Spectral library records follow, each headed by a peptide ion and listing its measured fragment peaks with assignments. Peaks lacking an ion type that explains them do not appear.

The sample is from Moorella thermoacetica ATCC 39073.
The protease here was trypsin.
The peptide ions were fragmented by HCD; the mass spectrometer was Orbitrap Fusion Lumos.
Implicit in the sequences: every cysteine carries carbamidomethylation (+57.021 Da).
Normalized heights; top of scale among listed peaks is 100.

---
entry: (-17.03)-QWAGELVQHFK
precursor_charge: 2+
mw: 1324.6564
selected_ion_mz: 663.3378
masses: [110.0715,120.0810,129.0658,129.1024,130.0862,147.1129,159.0765,159.0923,187.0711,215.1386,243.1344,258.1082,266.1240,270.1242,280.1092,285.1343,294.1814,298.1185,300.1553,341.1602,365.1938,369.1561,426.1771,431.2401,441.7479,450.7534,478.2814,479.2613,512.2644,514.7784,541.2902,542.2736,555.2194,559.2998,654.3255,658.3690,668.3042,771.4532,882.4769,900.5018,957.5168,1028.5542,1032.4896]
heights: [20,20,9,28,13,27,9,12,25,9,9,49,9,39,11,19,43,68,19,21,10,83,51,69,10,8,9,33,9,36,30,32,48,49,14,87,20,100,11,24,84,38,9]
annotation: ["Imm-H","Imm-F","int AG","y(1)-18","y(1)-17","y(1)","int GE-28","Imm-W","int GE","int EL-28","int EL","int AGE","int QH","a(2)","b(2)-18","int HF","y(2)","b(2)","int GEL","a(3)","int VQH","b(3)","b(4)","y(3)","y(7)-18^2","y(7)^2","int LVQH","y(8)^2","int VQHF","y(9)^2","y(4)-18","y(4)-17","b(5)","y(4)","precursor-18^2","y(5)","b(6)","y(6)","y(7)-18","y(7)","y(8)","y(9)","b(9)"]
ID confidence: 99%

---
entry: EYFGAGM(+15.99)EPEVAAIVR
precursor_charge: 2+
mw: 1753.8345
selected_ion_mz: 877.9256
masses: [120.0809,136.0756,175.1190,186.0878,205.0648,205.0966,227.1019,257.1613,265.1185,274.1878,275.1019,277.0843,293.1130,333.1227,334.1082,387.2718,397.2067,422.1708,427.7589,458.3089,468.2464,479.1929,529.3453,550.2321,607.2516,628.4171,731.8766,757.4602,854.5102,983.5538,1066.5890,1123.6122,1130.5911,1187.6093,1194.6519,1251.6694,1258.6447,1315.6609]
heights: [18,6,15,2,3,6,3,3,29,7,5,4,12,3,4,6,3,12,4,8,3,9,13,4,6,12,3,5,100,29,10,38,6,15,12,24,5,10]
annotation: ["Imm-F","Imm-Y","y(1)","int GAG","int GM(+15.99)","int FG","int EP","y(2)-17","a(2)","y(2)","b(2)-18","int M(+15.99)E","b(2)","int GAGM(+15.99)","int GM(+15.99)E","y(3)","int PEVA","b(3)-18","y(8)^2","y(4)","int PEVAA","b(4)-18","y(5)","b(5)-18","b(6)-18","y(6)","y(14)^2","y(7)","y(8)","y(9)","y(10)-64","y(11)-64","y(10)","y(11)","y(12)-64","y(13)-64","y(12)","y(13)"]
ID confidence: 99%

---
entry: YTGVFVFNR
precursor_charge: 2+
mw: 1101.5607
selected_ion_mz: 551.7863
masses: [120.0811,136.0760,175.1192,237.1235,247.1063,265.1183,304.1302,436.2310,535.3009,682.3681,781.4323,838.4573,939.5040]
heights: [12,100,28,30,8,12,20,17,18,67,6,78,38]
annotation: ["Imm-F","Imm-Y","y(1)","a(2)","b(2)-18","b(2)","b(3)-18","y(3)","y(4)","y(5)","y(6)","y(7)","y(8)"]
ID confidence: 99%

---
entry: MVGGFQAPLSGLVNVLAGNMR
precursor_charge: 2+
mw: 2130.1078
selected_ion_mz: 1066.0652
masses: [120.0811,175.1190,183.1495,203.1214,211.1445,214.1187,231.1168,262.1190,276.1346,288.1382,306.1601,317.1626,345.1589,390.1784,468.2844,477.2238,492.2265,548.2609,567.3537,620.2868,661.3461,673.3154,691.3241,760.4170,874.4558,973.5254,1086.6077,1143.6326,1230.6635,1343.7489,1422.7948,1423.7814,1440.8013,1511.8386,1622.8693,1639.8966]
heights: [9,4,3,7,2,3,3,5,6,2,2,2,3,5,3,8,2,10,2,3,11,2,4,5,11,10,4,16,18,5,3,5,100,25,3,7]
annotation: ["Imm-F","y(1)","int PL-28","a(2)","int PL","int VN","b(2)","int GGF","int FQ","b(3)","y(2)","a(4)","b(4)","int GGFQ","int PLSGL","y(4)","b(5)","y(5)","int PLSGLV","b(6)","y(6)","b(7)-18","b(7)","y(7)","y(8)","y(9)","y(10)","y(11)","y(12)","y(13)","y(14)-18","y(14)-17","y(14)","y(15)","y(16)-17","y(16)"]
ID confidence: 99%

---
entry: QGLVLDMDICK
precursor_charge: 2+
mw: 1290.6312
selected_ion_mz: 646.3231
masses: [129.1025,147.1131,168.0767,186.0872,282.1465,299.1718,307.1432,420.2279,475.1882,637.3187,666.2936,781.3229,894.4065,993.4767]
heights: [49,32,22,31,22,61,77,42,23,57,41,73,100,42]
annotation: ["y(1)-18","y(1)","b(2)-18","b(2)","b(3)-17","b(3)","y(2)","y(3)","int LDMD","precursor-18^2","y(5)","y(6)","y(7)","y(8)"]
ID confidence: 99%

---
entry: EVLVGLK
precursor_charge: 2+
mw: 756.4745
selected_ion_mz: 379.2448
masses: [129.1025,130.0865,143.1180,147.1130,171.1129,185.1649,201.1234,211.1077,213.1597,229.1171,242.1870,260.1971,265.1887,270.1813,317.2185,324.1914,383.2661,416.2872,529.3713,628.4366]
heights: [26,26,12,62,3,22,42,6,10,7,3,15,3,22,100,12,3,65,52,4]
annotation: ["y(1)-18","y(1)-17","int GL-28","y(1)","int GL","int VL-28","a(2)","b(2)-18","int VL","b(2)","y(2)-18","y(2)","y(5)^2","int LVG","y(3)","b(3)-18","int LVGL","y(4)","y(5)","y(6)"]
ID confidence: 99%